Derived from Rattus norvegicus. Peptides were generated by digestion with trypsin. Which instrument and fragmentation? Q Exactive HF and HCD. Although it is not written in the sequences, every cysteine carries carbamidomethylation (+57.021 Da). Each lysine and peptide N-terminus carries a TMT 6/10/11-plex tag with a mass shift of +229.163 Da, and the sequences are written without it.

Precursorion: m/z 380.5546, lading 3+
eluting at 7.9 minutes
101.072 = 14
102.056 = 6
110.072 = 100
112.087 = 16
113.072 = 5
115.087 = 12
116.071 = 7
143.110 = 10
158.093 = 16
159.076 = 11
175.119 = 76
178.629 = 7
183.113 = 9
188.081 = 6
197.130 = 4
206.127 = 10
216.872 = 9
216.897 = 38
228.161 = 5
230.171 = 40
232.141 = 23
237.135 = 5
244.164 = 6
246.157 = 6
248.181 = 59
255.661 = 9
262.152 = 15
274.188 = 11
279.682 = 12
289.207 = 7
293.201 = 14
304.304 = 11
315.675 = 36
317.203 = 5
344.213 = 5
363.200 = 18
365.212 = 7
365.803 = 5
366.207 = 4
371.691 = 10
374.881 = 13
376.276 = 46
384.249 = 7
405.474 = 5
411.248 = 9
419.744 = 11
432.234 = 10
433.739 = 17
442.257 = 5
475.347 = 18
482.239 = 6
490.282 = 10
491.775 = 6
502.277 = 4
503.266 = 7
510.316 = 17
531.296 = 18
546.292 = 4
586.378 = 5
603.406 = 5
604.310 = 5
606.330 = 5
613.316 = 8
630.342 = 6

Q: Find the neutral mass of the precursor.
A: 1138.642 Da, found by subtracting 1.00728 from the m/z and multiplying the difference by 3.

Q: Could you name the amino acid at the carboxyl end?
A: R, arginine.

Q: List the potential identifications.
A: REDVHVR
Confidence in the match: very likely, 95%

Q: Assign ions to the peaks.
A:
y1 175.119
y2 274.188
y3 411.248
y3++ 206.127
y4 510.316
y4++ 255.661
b3 630.342
b3++ 315.675
b4++ 365.212
b5++ 433.739
y1-NH3 158.093
b3-NH3 613.316
prec-NH3+++ 374.881
immonium E 102.056
immonium H 110.072
immonium R-NH3 112.087
intact tag 230.171

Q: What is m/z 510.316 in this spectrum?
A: The ion y4 gives the peak at m/z 510.316; it corresponds to the last 4 residues (VHVR), charge 1+.